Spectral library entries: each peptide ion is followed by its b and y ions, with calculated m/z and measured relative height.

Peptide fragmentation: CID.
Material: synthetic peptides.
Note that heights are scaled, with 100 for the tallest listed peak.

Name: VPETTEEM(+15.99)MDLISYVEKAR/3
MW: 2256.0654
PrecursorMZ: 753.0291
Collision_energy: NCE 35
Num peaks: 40
246.156 4 y2
252.150 1 y4^2
326.171 4 b3
374.251 14 y3
383.216 6 y6^2
426.732 11 y7^2
427.219 17 b4
483.274 14 y8^2
503.294 14 y4
528.266 10 b5
539.816 21 y9^2
597.330 8 y10^2
602.362 26 y5
657.309 16 b6
662.850 14 y11^2
736.368 73 y12^2
765.425 20 y6
786.352 11 b7
800.889 24 y13^2
852.457 53 y7
865.410 45 y14^2
915.934 48 y15^2
933.387 7 b8
965.541 26 y8
966.458 96 y16^2
1006.466 8 b17^2
1030.979 100 y17^2
1041.984 8 b18^2
1064.427 12 b9
1078.625 8 y9
1079.506 48 y18^2
1179.454 17 b10
1193.652 4 y10
1292.538 13 b11
1324.693 1 y11
1405.623 4 b12
1471.728 1 y12
1492.655 1 b13
1600.771 1 y13
1883.829 1 b16

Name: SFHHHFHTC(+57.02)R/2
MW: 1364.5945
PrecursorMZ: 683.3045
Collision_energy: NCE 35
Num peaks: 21
235.108 4 b2
335.150 23 y2
360.666 6 y5^2
372.167 3 b3
397.180 3 b6^2
429.195 3 y6^2
436.197 1 y3
497.725 10 y7^2
509.226 49 b4
516.233 100 b8^2
566.254 76 y8^2
573.256 18 y4
596.249 12 b9^2
639.789 47 y9^2
646.284 37 b5
793.353 1 b6
857.384 17 y6
994.442 8 y7
1031.459 79 b8
1131.501 2 y8
1191.490 29 b9

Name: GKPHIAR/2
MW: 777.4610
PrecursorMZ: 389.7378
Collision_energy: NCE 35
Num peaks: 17
175.119 4 y1
186.124 25 b2
210.621 1 b4^2
246.156 3 y2
248.653 3 y4^2
267.163 1 b5^2
283.176 2 b3
297.180 91 y5^2
302.682 1 b6^2
359.240 7 y3
361.227 11 y6^2
420.235 2 b4
496.299 5 y4
533.319 2 b5
593.352 100 y5
604.357 2 b6
721.447 1 y6

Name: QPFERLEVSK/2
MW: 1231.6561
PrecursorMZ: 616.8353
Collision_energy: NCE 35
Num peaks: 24
226.119 10 b2
234.145 21 y2
288.174 7 y5^2
333.213 36 y3
366.224 3 y6^2
373.187 6 b3
386.211 4 b6^2
450.732 8 b7^2
462.256 15 y4
500.267 22 b8^2
502.230 19 b4
504.280 29 y8^2
543.783 100 b9^2
552.806 42 y9^2
575.340 15 y5
658.331 13 b5
731.441 22 y6
771.415 6 b6
860.484 11 y7
900.457 24 b7
999.526 24 b8
1007.552 16 y8
1086.558 18 b9
1104.605 12 y9

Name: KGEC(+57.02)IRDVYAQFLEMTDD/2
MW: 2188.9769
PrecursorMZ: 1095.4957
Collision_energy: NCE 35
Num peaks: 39
315.166 1 b3
350.119 1 y3
475.197 6 b4
481.160 3 y4
561.274 1 b9^2
588.281 2 b5
596.793 2 b10^2
610.202 3 y5
660.822 4 b11^2
723.287 3 y6
734.356 8 b12^2
744.382 4 b6
790.898 15 b13^2
855.419 23 b14^2
858.401 4 y14^2
859.409 14 b7
870.355 7 y7
920.940 26 b15^2
938.416 3 y15^2
958.477 12 b8
971.464 17 b16^2
998.414 5 y8
1002.938 4 y16^2
1028.977 100 b17^2
1031.448 8 y17^2
1069.451 6 y9
1121.541 19 b9
1192.578 22 b10
1232.514 3 y10
1320.636 23 b11
1331.582 2 y11
1446.609 1 y12
1467.705 13 b12
1580.789 15 b13
1602.710 2 y13
1709.832 6 b14
1715.795 2 y14
1840.872 1 b15
1875.825 1 y15